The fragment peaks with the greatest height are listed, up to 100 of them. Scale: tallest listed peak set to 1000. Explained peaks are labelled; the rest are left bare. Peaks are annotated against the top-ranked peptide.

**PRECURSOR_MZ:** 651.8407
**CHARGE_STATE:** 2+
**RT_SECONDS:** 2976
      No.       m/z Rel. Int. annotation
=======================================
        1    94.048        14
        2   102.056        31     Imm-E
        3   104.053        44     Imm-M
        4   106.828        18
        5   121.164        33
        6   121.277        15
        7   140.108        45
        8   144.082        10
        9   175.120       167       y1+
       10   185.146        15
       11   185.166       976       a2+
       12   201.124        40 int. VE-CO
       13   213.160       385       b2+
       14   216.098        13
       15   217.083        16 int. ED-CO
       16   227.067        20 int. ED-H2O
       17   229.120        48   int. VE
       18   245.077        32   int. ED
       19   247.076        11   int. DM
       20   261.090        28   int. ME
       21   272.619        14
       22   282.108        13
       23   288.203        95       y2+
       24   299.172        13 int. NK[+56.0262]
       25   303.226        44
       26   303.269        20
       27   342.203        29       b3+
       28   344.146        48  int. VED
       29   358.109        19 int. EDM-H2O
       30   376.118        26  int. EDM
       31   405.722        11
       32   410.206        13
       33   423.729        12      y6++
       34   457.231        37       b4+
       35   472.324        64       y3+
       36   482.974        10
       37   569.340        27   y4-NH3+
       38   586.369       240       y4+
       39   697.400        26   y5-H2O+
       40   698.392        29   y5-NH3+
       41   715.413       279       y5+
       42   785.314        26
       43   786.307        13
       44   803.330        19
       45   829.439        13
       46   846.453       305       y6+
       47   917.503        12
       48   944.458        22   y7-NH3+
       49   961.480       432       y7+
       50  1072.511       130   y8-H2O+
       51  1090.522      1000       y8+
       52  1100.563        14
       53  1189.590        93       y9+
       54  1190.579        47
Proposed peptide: LVEDMENK[+56.0262]IR
Reliability: probable, 90%
Mods: propionylation on K8 | Molecular formula: C55H95N15O19S | Share of listed intensity explained: 92% | Bonds covered: 9 of 9 | Protein: F-actin-capping protein subunit beta (CAPZB, P47756) | Protein positions: 216-225 | Organism: Homo sapiens | Observed mass: 1301.667 Da | Stretches of unproven order: none

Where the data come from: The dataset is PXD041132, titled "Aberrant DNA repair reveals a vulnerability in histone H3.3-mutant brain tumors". The sample was prepared from Homo sapiens. Experimental condition: strain: U2OS; material: cells (histone gel bands from total extract). The digesting enzyme was trypsin. Tandem mass spectra were obtained on Q Exactive HF by means of HCD fragmentation.